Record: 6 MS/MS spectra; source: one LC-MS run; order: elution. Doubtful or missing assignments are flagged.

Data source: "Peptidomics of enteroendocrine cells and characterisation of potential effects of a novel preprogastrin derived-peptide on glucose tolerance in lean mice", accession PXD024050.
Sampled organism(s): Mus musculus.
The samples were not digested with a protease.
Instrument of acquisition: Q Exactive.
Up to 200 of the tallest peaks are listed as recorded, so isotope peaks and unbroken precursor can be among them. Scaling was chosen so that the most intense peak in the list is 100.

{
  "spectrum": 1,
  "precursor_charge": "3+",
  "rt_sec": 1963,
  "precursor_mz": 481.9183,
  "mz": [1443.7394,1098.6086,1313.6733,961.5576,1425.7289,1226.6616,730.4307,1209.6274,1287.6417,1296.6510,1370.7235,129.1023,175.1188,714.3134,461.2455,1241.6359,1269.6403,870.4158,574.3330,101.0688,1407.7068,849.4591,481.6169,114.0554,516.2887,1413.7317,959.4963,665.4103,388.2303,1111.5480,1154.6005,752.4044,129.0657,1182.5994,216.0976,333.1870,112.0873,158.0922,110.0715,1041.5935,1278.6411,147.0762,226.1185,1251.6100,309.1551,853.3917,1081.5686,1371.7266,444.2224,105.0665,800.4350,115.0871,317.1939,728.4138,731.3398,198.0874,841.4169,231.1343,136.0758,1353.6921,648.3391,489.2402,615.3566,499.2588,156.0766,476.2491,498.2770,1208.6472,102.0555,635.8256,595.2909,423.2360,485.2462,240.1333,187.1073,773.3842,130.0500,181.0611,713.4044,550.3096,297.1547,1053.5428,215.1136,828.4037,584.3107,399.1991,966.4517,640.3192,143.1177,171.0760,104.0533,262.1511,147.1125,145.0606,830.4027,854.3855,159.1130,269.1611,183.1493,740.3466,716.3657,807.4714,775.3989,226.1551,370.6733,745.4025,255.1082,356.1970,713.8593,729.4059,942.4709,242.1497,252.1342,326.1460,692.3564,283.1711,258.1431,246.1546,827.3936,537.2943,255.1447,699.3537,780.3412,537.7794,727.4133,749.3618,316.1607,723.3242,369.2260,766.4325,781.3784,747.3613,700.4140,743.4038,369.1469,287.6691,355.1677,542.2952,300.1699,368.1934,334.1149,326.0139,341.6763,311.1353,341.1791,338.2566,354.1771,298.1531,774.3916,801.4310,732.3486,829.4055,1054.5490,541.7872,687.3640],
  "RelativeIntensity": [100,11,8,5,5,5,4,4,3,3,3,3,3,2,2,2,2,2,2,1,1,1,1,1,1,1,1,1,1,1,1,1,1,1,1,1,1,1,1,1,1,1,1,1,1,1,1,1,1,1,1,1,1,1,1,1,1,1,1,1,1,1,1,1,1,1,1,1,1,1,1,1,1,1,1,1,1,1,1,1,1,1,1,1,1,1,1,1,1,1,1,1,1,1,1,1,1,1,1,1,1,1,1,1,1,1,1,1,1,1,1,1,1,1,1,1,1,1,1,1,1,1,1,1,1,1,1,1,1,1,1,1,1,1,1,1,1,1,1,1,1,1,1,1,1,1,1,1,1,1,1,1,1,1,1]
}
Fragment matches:
175.1188	y1
262.1511	y2
333.1870	y3
461.2455	y4
574.3330	y5
287.6691	y5^2
730.4307	y6
423.2360	y7^2
959.4963	y8
114.0554	b1
485.2462	b4
714.3134	b6
870.4158	b7
1111.5480	b9
1182.5994	b10
1269.6403	b11
158.0922	y1-17
316.1607	y3-17
444.2224	y4-17
713.4044	y6-17
942.4709	y8-17
1313.6733	y11-17
311.1353	b3-18
853.3917	b7-17
1251.6100	b11-18
1154.6005	a10
1241.6359	a11
476.2491	prec-17^3
1443.7394	prec
112.0873	imm(R-17)
Peptide: [+42.0106]-ASQRNDRIQASR
P(correct): 99%
Calculated monoisotopic mass: 1442.7338 Da

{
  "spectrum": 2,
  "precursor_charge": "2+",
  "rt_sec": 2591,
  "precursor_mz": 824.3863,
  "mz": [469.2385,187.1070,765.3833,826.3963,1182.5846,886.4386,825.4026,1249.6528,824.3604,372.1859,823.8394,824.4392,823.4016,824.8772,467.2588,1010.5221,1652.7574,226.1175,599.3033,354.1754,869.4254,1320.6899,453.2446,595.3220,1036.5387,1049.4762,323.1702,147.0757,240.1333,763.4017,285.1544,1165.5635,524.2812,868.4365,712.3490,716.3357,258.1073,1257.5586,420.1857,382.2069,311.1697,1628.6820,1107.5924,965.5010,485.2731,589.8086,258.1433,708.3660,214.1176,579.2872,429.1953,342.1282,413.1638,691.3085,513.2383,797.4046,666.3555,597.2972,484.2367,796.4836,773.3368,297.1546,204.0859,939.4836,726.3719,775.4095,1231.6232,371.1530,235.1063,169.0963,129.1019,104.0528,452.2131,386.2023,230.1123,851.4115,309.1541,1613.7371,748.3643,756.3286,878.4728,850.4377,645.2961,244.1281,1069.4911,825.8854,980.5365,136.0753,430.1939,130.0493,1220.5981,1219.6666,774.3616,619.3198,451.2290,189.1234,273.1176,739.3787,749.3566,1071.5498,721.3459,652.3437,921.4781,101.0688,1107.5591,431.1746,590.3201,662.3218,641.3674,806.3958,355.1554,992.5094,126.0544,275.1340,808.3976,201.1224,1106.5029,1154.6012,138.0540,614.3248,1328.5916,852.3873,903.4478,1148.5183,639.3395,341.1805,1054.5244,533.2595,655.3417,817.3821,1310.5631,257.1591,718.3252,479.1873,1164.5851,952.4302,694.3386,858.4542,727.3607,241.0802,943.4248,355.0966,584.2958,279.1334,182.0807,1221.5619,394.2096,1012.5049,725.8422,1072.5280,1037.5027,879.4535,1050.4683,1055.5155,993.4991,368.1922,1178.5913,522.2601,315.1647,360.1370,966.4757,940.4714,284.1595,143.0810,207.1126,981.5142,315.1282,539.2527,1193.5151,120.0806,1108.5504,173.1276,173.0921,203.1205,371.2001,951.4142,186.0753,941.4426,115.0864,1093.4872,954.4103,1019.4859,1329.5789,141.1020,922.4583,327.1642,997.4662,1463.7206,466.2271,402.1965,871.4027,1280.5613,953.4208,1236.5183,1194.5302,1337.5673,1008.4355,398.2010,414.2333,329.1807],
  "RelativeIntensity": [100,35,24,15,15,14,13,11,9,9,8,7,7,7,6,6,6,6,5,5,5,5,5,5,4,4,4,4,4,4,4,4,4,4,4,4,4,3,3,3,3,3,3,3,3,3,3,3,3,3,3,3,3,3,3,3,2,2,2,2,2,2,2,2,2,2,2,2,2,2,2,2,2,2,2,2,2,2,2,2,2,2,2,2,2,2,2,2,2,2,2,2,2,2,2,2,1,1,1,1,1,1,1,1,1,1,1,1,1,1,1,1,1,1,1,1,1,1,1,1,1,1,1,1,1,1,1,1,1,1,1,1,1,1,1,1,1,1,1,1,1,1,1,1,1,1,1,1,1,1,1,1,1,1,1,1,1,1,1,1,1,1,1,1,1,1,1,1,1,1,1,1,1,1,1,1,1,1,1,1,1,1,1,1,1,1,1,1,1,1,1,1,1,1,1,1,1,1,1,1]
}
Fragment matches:
189.1234	y2
1049.4762	y11
143.0810	b2
244.1281	b3
315.1647	b4
386.2023	b5
485.2731	b6
599.3033	b8
1257.5586	b15
1328.5916	b16
226.1175	b3-18
297.1546	b4-18
368.1922	b5-18
467.2588	b6-18
524.2812	b7-18
739.3787	b10-18
115.0864	a2
104.0528	imm(M)
Peptide: AATAAVGGSAGEQEGAMVA
P(correct): 90%
Calculated monoisotopic mass: 1646.7570 Da
Apparently also in the isolation window: AAAAPAAAATTAAPAAAAAPA [z=2] - y2 187.1070, b3 214.1176, y3 258.1433, b4 285.1544, y4 329.1807, b5 382.2069, b6 453.2446, b8 595.3220, y8 639.3395, b9 666.3555, b12 939.4836, b13 1010.5221, b16 1249.6528, b17 1320.6899

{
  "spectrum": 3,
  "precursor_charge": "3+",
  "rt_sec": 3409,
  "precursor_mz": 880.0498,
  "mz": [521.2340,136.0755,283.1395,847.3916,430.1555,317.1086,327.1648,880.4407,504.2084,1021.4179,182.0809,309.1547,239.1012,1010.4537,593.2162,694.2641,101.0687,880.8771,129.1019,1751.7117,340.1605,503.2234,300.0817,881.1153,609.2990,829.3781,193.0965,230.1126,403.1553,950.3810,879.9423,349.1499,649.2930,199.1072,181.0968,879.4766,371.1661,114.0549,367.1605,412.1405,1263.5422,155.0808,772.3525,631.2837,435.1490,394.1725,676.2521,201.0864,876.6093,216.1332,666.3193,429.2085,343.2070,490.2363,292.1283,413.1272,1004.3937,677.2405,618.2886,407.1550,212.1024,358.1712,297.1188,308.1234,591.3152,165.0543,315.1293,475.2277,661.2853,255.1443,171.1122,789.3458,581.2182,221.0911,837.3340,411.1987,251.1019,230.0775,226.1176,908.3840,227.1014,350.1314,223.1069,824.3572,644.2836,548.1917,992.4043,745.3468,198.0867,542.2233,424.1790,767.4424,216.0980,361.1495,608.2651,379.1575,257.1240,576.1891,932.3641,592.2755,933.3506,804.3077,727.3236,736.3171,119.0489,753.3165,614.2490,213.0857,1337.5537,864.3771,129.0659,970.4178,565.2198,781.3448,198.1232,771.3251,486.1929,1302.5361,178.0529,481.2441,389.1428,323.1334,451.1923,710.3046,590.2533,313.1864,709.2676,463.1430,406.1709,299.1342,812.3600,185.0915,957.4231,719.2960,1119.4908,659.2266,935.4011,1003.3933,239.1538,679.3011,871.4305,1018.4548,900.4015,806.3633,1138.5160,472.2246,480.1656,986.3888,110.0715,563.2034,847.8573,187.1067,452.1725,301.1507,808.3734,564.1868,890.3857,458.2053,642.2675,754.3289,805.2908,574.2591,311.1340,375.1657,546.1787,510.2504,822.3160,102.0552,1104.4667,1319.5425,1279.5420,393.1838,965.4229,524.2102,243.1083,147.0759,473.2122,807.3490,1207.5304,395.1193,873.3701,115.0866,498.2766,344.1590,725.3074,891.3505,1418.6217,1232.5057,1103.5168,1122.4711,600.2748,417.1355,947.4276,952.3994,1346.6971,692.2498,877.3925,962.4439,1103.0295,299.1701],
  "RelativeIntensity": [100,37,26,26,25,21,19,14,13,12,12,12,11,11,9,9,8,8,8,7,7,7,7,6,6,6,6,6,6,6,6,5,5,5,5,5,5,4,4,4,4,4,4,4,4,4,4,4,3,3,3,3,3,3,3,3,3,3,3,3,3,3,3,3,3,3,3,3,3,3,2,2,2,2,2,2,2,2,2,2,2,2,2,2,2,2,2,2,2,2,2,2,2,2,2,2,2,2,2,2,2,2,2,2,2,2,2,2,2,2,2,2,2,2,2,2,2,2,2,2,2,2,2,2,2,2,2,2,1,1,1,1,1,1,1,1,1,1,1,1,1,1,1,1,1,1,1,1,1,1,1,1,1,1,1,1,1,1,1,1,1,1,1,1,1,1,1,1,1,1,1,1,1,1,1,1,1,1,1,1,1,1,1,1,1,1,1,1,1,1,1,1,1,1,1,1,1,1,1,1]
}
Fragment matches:
182.0809	y1
239.1012	y2
367.1605	y3
424.1790	y4
521.2340	y5
649.2930	y6
847.3916	y8
1010.4537	y9
1138.5160	y11
114.0549	b1
201.0864	b2
315.1293	b3
430.1555	b4
593.2162	b5
694.2641	b6
822.3160	b7
950.3810	b8
1021.4179	b9
1122.4711	b10
1337.5537	b12
221.0911	y2-18
349.1499	y3-18
350.1314	y3-17
406.1709	y4-18
407.1550	y4-17
504.2084	y5-17
829.3781	y8-18
297.1188	b3-18
412.1405	b4-18
413.1272	b4-17
576.1891	b5-17
676.2521	b6-18
677.2405	b6-17
804.3077	b7-18
805.2908	b7-17
932.3641	b8-18
933.3506	b8-17
1004.3937	b9-17
1232.5057	b11-18
1319.5425	b12-18
565.2198	a5
129.0659	GA internal
155.0808	PG internal
171.1122	PT-28 internal
181.0968	PT-18 internal
198.0867	QS-18 internal
198.1232	QP-28 internal
199.1072	PT internal
212.1024	TQ-18 internal
216.0980	QS internal
223.1069	SY-28 internal
226.1176	QP internal
230.0775	ND internal
230.1126	TQ internal
243.1083	GQG internal
251.1019	SY internal
257.1240	QQ internal
283.1395	QPG internal
292.1283	YGA internal
301.1507	QAT internal
308.1234	SYG internal
309.1547	PTQ-18 internal
317.1086	SND internal
327.1648	PTQ internal
340.1605	PGQG internal
358.1712	TQQ internal
361.1495	QSY-18 internal
379.1575	QSY internal
411.1987	QPGQ internal
429.2085	TQQA internal
609.2990	PTQPGQ internal
136.0755	imm(Y)
Peptide: [+42.0106]-ASNDYTQQATQSYGAYPTQPGQGY
P(correct): 99%
Calculated monoisotopic mass: 2637.1256 Da

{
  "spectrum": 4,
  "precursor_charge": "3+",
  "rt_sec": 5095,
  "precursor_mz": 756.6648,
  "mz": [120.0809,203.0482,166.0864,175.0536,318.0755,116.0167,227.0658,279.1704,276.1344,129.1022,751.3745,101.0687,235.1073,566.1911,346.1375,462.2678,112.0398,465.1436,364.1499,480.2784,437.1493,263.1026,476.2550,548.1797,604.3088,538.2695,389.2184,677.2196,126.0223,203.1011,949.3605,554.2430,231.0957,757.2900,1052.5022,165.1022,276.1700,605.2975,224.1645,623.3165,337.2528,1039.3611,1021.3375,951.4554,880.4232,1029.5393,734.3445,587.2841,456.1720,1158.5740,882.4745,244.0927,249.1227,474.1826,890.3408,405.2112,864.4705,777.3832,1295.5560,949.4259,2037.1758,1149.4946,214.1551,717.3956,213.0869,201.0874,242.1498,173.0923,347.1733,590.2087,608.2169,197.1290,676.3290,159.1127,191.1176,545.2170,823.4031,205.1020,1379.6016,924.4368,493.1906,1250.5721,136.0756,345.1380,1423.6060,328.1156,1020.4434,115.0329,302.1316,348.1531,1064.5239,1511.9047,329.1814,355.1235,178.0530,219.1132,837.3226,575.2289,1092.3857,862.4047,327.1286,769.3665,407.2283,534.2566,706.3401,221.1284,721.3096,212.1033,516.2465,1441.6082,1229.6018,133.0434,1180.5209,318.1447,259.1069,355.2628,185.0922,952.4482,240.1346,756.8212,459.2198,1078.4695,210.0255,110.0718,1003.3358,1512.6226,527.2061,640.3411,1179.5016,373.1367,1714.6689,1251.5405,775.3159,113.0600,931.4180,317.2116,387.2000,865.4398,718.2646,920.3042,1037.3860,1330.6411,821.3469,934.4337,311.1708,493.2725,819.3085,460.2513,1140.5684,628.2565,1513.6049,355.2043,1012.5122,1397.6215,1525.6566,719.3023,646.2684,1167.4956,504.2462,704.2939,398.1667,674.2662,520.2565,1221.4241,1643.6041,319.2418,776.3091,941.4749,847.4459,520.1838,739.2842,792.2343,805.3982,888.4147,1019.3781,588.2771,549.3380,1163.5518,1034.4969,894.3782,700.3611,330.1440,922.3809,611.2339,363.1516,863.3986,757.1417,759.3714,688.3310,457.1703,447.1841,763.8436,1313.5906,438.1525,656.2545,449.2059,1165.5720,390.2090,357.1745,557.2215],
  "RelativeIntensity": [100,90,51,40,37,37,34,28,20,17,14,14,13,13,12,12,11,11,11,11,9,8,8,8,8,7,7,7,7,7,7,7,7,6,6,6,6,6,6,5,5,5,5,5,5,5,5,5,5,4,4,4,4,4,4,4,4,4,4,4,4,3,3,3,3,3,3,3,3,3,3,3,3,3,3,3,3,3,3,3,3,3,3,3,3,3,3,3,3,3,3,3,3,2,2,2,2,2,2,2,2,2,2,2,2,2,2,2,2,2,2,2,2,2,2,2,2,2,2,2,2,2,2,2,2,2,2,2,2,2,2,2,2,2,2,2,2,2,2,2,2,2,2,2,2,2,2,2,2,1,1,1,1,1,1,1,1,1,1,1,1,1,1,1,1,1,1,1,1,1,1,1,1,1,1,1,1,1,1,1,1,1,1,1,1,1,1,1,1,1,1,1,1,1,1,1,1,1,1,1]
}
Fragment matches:
166.0864	y1
279.1704	y2
407.2283	y3
882.4745	y7
1029.5393	y8
1158.5740	y9
203.0482	b1
318.0755	b2
465.1436	b3
566.1911	b4
1039.3611	b8
389.2184	y3-18
865.4398	y7-17
1012.5122	y8-17
1140.5684	y9-18
548.1797	b4-18
677.2196	b5-18
920.3042	b7-18
1092.3857	b9-18
922.3809	b15-18^2
175.0536	a1
437.1493	a3
173.0923	TA internal
191.1176	AF-28 internal
201.0874	AE internal
203.1011	TE-28 internal
213.0869	TE-18 internal
214.1551	QL-28 internal
219.1132	AF internal
221.1284	FT-28 internal
231.0957	TE internal
235.1073	DF-28 internal
242.1498	QL internal
244.0927	DQ internal
249.1227	FT internal
263.1026	DF internal
276.1344	FQ internal
276.1700	FK internal
311.1708	KEA-18 internal
327.1286	DQT-18 internal
329.1814	KEA internal
330.1440	AEF-18 internal
345.1380	DQT internal
346.1375	DFT-18 internal
347.1733	AFQ internal
348.1531	AEF internal
355.1235	EDQ-18 internal
364.1499	DFT internal
373.1367	EDQ internal
387.2000	EFK-18 internal
405.2112	EFK internal
449.2059	TAEF internal
474.1826	TEDQ internal
493.1906	DFTE internal
534.2566	EFKE internal
120.0809	imm(F)
133.0434	imm(C(cam))
438.1525	a3+i
Peptide: [+42.0106]-C[+57.0215]DFTEDQTAEFKEAFQLF
P(correct): 99%
Calculated monoisotopic mass: 2266.9729 Da

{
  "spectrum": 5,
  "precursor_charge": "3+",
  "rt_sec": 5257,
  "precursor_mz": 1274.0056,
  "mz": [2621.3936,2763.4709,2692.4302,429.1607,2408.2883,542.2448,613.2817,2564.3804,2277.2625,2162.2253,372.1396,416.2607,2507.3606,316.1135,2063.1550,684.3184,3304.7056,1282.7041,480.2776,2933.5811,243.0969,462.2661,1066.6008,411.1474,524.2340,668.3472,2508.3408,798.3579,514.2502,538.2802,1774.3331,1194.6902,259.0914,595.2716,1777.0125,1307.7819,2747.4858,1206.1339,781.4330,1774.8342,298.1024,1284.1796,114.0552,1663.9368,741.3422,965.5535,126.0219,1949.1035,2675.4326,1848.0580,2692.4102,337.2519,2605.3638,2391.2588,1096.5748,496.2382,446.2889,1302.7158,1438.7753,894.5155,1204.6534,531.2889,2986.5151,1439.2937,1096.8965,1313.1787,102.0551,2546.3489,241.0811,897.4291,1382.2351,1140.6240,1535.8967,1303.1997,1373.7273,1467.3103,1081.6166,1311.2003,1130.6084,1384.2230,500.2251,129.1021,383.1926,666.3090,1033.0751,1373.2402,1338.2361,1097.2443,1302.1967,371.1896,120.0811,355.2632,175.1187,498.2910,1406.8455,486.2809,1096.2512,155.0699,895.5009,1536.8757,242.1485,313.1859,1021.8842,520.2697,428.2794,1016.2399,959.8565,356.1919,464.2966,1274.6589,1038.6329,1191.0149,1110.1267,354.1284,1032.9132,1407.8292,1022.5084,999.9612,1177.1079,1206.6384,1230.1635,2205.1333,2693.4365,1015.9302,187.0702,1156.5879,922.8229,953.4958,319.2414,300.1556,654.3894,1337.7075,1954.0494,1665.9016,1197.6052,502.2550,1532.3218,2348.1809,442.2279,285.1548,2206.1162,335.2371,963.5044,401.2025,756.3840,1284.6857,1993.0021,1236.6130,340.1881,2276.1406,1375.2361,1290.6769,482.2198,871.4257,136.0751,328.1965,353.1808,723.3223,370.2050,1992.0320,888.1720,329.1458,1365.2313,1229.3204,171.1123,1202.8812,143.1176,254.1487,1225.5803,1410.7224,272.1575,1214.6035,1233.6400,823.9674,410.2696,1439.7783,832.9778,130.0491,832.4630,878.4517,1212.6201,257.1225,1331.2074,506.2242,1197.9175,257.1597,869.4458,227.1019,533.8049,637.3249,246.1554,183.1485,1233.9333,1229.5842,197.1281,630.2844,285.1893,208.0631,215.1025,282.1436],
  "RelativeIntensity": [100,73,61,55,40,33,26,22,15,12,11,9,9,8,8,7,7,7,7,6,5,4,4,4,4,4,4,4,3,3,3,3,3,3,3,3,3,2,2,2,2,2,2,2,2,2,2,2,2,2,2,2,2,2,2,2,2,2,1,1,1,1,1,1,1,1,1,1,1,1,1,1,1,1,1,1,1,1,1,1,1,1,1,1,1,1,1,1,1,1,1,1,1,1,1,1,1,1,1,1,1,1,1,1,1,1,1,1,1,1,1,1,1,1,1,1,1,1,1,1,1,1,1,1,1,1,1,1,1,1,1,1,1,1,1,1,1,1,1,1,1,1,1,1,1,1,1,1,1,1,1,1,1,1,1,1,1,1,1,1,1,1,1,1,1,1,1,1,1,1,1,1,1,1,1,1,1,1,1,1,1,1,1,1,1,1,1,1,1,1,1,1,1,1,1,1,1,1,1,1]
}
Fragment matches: none
Peptide: unidentified

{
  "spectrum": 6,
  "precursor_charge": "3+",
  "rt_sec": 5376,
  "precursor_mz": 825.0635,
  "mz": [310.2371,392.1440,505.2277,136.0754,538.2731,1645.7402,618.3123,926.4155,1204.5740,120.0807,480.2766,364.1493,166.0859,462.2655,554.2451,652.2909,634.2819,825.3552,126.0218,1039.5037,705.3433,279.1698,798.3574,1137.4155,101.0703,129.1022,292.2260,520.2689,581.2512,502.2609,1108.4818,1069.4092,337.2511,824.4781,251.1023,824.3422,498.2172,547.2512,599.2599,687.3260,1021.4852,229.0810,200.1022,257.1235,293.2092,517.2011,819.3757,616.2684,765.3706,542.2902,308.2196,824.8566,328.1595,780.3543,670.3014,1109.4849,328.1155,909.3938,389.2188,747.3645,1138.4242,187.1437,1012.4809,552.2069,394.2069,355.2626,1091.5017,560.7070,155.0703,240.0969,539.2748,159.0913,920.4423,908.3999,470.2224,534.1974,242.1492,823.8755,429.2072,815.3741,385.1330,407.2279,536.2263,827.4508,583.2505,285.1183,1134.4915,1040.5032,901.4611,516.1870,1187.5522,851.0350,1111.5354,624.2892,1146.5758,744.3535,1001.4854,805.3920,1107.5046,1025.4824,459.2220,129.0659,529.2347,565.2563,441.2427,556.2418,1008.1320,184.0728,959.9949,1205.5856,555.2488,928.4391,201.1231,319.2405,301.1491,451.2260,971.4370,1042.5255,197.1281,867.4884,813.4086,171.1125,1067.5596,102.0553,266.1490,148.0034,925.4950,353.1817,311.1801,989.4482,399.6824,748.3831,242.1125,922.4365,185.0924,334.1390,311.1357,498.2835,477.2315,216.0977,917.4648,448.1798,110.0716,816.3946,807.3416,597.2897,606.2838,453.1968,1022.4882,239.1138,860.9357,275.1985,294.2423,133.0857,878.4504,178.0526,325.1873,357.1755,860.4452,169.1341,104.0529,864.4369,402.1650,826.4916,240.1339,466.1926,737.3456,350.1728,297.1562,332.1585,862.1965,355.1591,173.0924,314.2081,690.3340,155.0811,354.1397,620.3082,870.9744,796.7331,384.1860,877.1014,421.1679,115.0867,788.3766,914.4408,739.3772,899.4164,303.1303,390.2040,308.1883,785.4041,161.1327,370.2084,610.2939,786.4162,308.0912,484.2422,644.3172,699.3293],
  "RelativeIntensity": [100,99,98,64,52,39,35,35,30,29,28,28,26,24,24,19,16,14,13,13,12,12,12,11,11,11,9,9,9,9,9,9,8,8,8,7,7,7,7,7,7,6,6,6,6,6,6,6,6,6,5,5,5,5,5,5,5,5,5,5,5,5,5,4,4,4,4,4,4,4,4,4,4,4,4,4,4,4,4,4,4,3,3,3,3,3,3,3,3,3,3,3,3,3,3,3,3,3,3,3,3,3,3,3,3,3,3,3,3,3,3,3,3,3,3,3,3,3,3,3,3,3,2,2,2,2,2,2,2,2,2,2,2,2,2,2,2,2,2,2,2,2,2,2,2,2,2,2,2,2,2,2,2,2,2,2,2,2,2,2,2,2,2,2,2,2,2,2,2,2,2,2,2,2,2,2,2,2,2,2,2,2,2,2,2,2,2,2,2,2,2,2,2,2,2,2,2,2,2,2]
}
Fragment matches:
166.0859	y1
279.1698	y2
407.2279	y3
1204.5740	y11
229.0810	b2
392.1440	b3
505.2277	b4
618.3123	b5
705.3433	b6
389.2188	y3-18
390.2040	y3-17
860.4452	y8-17
1187.5522	y11-17
687.3260	b6-18
744.3535	b7-18
989.4482	b10-18
364.1493	a3
477.2315	a4
216.0977	GGT internal
301.1491	TAQ internal
303.1303	SGGT internal
314.2081	LIS internal
328.1155	PDD internal
328.1595	AQQ internal
332.1585	SYV-18 internal
350.1728	SYV internal
370.2084	QQL internal
385.1330	PDDG internal
429.2072	TAQQ internal
441.2427	AQQL internal
498.2172	PDDGL internal
101.0703	imm(Q)
120.0807	imm(F)
136.0754	imm(Y)
1205.5856	y11+i
Peptide: [+42.0106]-ADYLISGGTSYVPDDGLTAQQLF
P(correct): 99%
Calculated monoisotopic mass: 2472.1697 Da